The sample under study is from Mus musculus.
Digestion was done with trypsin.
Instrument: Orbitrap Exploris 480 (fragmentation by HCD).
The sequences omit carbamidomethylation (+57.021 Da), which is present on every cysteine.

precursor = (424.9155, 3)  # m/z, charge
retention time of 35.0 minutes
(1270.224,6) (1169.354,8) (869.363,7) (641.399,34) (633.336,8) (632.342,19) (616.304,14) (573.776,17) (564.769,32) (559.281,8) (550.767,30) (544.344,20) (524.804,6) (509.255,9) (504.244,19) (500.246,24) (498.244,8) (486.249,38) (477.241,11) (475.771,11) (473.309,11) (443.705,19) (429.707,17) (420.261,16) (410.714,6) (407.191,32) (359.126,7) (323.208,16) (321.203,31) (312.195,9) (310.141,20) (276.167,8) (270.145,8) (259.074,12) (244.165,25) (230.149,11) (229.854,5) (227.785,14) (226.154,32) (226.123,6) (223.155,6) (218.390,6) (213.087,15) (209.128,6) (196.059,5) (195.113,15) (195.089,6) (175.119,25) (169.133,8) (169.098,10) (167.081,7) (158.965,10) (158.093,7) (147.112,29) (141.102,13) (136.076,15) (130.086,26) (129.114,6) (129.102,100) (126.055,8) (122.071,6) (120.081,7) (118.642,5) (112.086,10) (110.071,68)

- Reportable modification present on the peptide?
  No, nothing to report.

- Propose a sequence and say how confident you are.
  KPPPPDPATKPK (0.99)

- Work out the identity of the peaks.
  129.102 y1-18; 130.086 y1-17; 147.112 y1; 209.128 b2-17; 226.154 b2; 244.165 y2; 270.145 int PAT; 310.141 int PPD; 312.195 y6-18^2; 321.203 y6^2; 323.208 b3; 407.191 int PPPD; 420.261 b4; 473.309 y4; 475.771 y9^2; 504.244 int PPPPD; 544.344 y5; 632.342 b6; 641.399 y6

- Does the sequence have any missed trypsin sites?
  Zero missed sites.

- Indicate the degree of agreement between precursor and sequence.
  Using the theoretical m/z of 424.9152, one obtains an error of +0.7 ppm.

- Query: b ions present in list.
  b2, b3, b4 and b6.